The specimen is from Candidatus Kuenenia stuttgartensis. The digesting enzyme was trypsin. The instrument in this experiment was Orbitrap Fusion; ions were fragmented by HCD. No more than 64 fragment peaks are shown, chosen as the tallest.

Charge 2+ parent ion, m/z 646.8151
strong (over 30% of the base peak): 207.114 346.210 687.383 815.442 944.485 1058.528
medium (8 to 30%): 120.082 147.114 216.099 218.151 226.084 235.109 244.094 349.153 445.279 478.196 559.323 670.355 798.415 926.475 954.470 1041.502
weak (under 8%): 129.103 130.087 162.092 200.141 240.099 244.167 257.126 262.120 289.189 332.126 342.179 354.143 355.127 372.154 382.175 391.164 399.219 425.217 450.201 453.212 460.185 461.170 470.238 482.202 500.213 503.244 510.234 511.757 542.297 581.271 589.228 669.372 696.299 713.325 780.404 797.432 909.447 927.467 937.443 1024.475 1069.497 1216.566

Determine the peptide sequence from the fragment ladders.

In neutral form, the 2+ precursor at m/z 646.8151 has a mass of 1291.616 Da.

The y series is read from the C-terminus and starts from water plus a proton (19.018):
y1 147.114: +128.096 = K
y2 218.151: +71.037 = A
y3 289.189: +71.038 = A
y4 346.210: +57.021 = G
y5 445.279: +99.069 = V
y6 559.323: +114.044 = N
y7 687.383: +128.060 = Q
y8 815.442: +128.059 = Q
y9 944.485: +129.043 = E
y10 1058.528: +114.043 = N
Last y -> MH+ (whole peptide): 234.09 = a gap that fits A + Y, or F + S, or H + P (order open)

b ions in order from the N-terminus, measured from a proton (1.007):
b2 235.109: +234.102 = a gap that fits A + Y, or F + S, or H + P (order open)
b3 349.153: +114.044 = N
b4 478.196: +129.043 = E

From these steps alone: <gap 234.102>NEQQNVGAAK.

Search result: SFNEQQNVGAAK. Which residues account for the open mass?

The gap of 234.102 is SF, calculated 234.100.
Calculated mass 1291.616 Da; observed 1291.616 Da.

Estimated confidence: 0.99
Annotation:
120.082,Imm-F
129.103,y1-H2O
130.087,y1-NH3
147.114,y1
200.141,y2-H2O
207.114,a2
216.099,int NE-CO
218.151,y2
226.084,int NE-H2O
235.109,b2
244.094,int NE
257.126,int QQ
262.120,int FN
289.189,y3
332.126,b3-NH3
342.179,int QNV
346.210,y4
349.153,b3
354.143,int NEQ-H2O
372.154,int NEQ
391.164,int FNE
445.279,y5
450.201,a4
460.185,b4-H2O
461.170,b4-NH3
470.238,int QQNV
478.196,b4
500.213,int NEQQ
542.297,y6-NH3
559.323,y6
589.228,b5-NH3
670.355,y7-NH3
687.383,y7
798.415,y8-NH3
815.442,y8
926.475,y9-H2O
927.467,y9-NH3
944.485,y9
1041.502,y10-NH3
1058.528,y10